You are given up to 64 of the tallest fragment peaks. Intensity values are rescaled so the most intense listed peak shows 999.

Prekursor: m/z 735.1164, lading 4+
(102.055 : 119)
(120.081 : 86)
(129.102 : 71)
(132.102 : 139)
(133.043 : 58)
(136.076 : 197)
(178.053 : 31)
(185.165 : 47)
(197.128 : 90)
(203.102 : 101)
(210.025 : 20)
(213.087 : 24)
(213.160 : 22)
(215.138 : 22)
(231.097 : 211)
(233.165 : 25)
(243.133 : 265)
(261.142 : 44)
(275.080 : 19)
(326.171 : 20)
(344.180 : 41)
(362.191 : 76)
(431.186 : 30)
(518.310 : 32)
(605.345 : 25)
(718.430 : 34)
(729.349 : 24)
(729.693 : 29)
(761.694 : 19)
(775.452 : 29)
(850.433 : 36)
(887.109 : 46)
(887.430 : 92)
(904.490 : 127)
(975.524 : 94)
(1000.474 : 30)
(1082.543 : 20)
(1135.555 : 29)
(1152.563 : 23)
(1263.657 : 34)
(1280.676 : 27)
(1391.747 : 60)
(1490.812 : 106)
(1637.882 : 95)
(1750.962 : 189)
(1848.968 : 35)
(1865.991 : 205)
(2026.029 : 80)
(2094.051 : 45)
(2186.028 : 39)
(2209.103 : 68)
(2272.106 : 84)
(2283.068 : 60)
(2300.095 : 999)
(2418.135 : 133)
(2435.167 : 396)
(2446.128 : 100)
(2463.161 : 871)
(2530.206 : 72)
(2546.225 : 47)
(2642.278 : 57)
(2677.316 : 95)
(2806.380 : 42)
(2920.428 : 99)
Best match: TRFISLGEAC[Carbamidomethyl]KKVFLDC[Carbamidomethyl]C[Carbamidomethyl]NYITEL
Estimated probability: 0.99
Elemental formula: C129H205N33O39S3
Precursor mass error: +4.4 ppm
Matched intensity: 82%
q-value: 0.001
Protein match: Complement C3 (C3, P01024)
Protein positions: 711-734
Species: Homo sapiens
Neutral mass: 2936.436 Da
Stretches of unproven order: T1-I4
Matched peaks: 132.10 [y1], 261.14 [y2], 362.19 [y3], 518.31 [b4], 605.35 [b5], 718.43 [b6], 775.45 [b7], 904.49 [b8], 975.52 [b9], 1135.56 [b10], 1263.66 [b11], 1391.75 [b12], 1490.81 [b13], 1637.88 [b14], 1750.96 [b15], 1865.99 [b16], 2026.03 [b17], 2186.03 [b18], 729.35 [b18+++], 2300.10 [b19], 2463.16 [b20], 2677.32 [b22], 243.13 [y2-H2O], 344.18 [y3-H2O], 1848.97 [b16-NH3], 2283.07 [b19-NH3], 2446.13 [b20-NH3], 2272.11 [a19], 2435.17 [a20], 197.13 [internal IT-H2O], 203.10 [internal TE-CO], 213.09 [internal TE-H2O], 215.14 [internal IT], 231.10 [internal TE], 275.08 [internal C[Carbamidomethyl]N], 102.06 [Imm-E], 120.08 [Imm-F], 133.04 [Imm-C(cam)], 136.08 [Imm-Y]

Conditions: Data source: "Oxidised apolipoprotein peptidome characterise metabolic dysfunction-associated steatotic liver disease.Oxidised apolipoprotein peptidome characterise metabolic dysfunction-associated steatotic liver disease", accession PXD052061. Species sampled: Homo sapiens. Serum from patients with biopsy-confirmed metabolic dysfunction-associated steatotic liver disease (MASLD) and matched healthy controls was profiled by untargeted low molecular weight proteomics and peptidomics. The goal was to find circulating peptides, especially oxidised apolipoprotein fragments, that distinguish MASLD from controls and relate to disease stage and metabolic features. Sample conditions: material: serum. Digestion protocol: none (no protease). The mass spectrometer used for acquisition was Q Exactive.